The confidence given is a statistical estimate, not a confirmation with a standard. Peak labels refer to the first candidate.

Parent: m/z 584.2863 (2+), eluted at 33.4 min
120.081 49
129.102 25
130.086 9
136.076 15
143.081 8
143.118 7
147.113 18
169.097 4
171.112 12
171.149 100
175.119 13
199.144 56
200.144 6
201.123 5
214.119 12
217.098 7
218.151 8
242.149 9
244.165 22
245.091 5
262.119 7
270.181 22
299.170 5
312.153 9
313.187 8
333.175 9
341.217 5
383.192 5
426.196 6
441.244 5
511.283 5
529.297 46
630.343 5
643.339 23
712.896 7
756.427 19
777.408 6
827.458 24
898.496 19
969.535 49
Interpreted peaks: y1 +K 147.113, y2 +P 244.165, y6 630.343, y7 +F 777.408, b2 +FN 262.119, y1-H2O 129.102, y1-NH3 130.086, y5-H2O^2+ 242.149, b2-NH3 245.091, immonium F 120.081
Peptide candidates:
#1 FNEFEGTVPK (confidence 0.99)
Modifications: none; Precursor mass error: -2.3 ppm; Share of listed intensity explained: 23%; Neutral mass: 1166.558 Da; Order taken from the database: F1-N2, E5-V8

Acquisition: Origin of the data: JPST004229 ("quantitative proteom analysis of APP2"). Species: Arabidopsis thaliana. The protein sample was treated with trypsin for digestion. Instrument: Orbitrap Exploris 480 (fragmentation by HCD).